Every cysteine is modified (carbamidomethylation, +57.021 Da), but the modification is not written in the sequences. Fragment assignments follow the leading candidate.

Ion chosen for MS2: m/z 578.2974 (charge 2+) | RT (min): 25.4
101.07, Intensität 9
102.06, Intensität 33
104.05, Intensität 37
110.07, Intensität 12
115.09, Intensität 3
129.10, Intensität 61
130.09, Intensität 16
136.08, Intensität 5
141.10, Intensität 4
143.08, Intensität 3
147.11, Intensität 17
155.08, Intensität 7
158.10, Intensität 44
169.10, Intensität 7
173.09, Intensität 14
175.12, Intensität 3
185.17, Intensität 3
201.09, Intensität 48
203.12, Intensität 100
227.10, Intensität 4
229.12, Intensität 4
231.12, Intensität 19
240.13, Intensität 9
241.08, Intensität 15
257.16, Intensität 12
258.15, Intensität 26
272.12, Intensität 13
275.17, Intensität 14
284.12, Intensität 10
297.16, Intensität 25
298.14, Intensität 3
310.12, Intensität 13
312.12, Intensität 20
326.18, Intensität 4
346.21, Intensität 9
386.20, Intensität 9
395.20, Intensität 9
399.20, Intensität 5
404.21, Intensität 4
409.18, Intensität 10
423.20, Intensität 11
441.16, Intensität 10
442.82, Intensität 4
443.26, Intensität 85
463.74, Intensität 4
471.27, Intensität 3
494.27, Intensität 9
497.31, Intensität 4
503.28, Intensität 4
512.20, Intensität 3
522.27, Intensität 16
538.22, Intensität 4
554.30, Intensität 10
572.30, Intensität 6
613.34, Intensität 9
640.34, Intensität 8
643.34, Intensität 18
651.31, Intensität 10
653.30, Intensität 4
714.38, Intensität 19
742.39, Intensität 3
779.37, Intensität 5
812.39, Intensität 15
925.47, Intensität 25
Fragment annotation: y1+ = 147.11, y2+ = 275.17, y3+ = 404.21, y4+ = 503.28, y5+ = 640.34, y7+ = 812.39, y8+ = 925.47, b2+ = 231.12, b6+ = 653.30, y1-H2O+ = 129.10, y1-NH3+ = 130.09, y2-H2O+ = 257.16, y2-NH3+ = 258.15, y3-H2O+ = 386.20, b3-H2O+ = 326.18, a2+ = 203.12, int(GDH) = 310.12, int(GDHV) = 409.18, int(LGDH) = 423.20, imm. Q = 101.07, imm. E = 102.06, imm. M = 104.05, imm. H = 110.07
Proposed peptides:
1. MVLGDHVEQK, probability 0.99
PTMs: none; Formula: C49H82N14O16S; Calculated mass: 1154.5754 Da; Precursor error: +4.2 ppm; Matched intensity: 49%; Bond coverage: 7 of 9; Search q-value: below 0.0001

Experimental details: Sample conditions: material: cell pellet. Proteins were proteolysed with trypsin. Instrument | Q Exactive.